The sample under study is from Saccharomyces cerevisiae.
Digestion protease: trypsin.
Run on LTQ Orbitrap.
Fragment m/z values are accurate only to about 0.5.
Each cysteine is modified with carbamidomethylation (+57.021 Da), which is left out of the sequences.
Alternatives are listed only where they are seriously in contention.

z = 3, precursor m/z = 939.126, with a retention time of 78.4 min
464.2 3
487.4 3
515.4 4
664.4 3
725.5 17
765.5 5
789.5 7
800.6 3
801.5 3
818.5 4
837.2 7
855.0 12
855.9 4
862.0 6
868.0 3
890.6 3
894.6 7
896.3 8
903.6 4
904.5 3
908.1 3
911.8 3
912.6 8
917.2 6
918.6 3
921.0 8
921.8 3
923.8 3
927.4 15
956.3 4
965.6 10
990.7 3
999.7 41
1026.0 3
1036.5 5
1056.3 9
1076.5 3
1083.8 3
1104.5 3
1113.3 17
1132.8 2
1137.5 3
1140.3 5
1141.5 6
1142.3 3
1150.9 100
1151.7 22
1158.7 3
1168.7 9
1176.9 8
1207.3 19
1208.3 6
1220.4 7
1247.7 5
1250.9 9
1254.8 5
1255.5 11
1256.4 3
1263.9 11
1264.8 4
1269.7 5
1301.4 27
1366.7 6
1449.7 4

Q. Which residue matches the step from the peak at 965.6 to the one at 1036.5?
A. Delta = 70.9; match: alanine (A) (residue mass 71.0).

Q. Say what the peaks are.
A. y4+ (464.2), y6+ (664.4), y7+ (765.5), y8+ (894.6), y9+ (965.6), y10+ (1036.5), y11+ (1137.5), y14+ (1449.7), y14++ (725.5), y15++ (789.5), y16++ (855.0), y17++ (912.6), y19++ (999.7), y20++ (1056.3), y21++ (1113.3), y23++ (1250.9), y24++ (1301.4), b7+ (818.5), b12+ (1366.7), b16++ (890.6), b19++ (1026.0), b20++ (1076.5), b22++ or y22++ (1176.9)

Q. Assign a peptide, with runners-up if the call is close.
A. {"TLTFQNISSDMKPQSTAAETSISTEK": "99%"}

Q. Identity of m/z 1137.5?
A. You are looking at y11+ at m/z 1137.5, which corresponds to the last 11 residues (TAAETSISTEK), charge 1+.